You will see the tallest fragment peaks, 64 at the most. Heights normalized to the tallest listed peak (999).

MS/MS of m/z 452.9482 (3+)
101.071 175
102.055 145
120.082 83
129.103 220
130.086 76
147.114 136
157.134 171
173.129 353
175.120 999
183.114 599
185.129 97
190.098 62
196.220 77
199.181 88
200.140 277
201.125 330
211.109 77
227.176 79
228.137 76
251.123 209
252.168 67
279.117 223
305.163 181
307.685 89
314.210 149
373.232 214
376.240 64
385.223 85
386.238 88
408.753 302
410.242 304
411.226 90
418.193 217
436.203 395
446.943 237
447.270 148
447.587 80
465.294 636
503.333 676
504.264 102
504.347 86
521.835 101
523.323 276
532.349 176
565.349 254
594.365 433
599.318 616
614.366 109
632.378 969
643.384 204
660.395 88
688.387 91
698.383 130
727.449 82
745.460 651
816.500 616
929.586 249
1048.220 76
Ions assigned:
147.114: y1 +K
503.333: y4 +SIR
252.168: y4++
632.378: y5 +E
745.460: y6 +L
373.232: y6++
816.500: y7 +A
408.753: y7++
929.586: y8 +L
465.294: y8++
521.835: y9++ +L
565.349: y10++ +S
228.137: b2 +QV
129.103: y1-H2O
130.086: y1-NH3
614.366: y5-H2O
307.685: y5-H2O++
727.449: y6-H2O
211.109: b2-NH3
410.242: b4-H2O
411.226: b4-NH3
523.323: b5-H2O
594.365: b6-H2O
101.071: a1
200.140: a2
446.943: prec-H2O+++
447.270: prec-NH3+++
157.134: int LA-CO
173.129: int SL-CO
183.114: int SL-H2O
185.129: int LA
199.181: int LL-CO
201.125: int SL
227.176: int LL
314.210: int SLL
102.055: imm E
Candidate sequences:
1. QVSLLALESIRK (99%)
Precursor error: +6.7 ppm
Intensity explained: 69%
Bond coverage: 8 of 11
Protein match: Mosc domain protein (DEACI_0604, A0A8S0VWD2)
Measured neutral mass: 1355.823 Da
Order not shown by the fragments: Q1-V2, S9-R11

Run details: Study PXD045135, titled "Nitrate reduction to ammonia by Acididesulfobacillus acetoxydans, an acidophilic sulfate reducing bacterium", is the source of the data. Species: Acididesulfobacillus acetoxydans. Digest: trypsin. Acquired on Orbitrap Exploris 480 with HCD.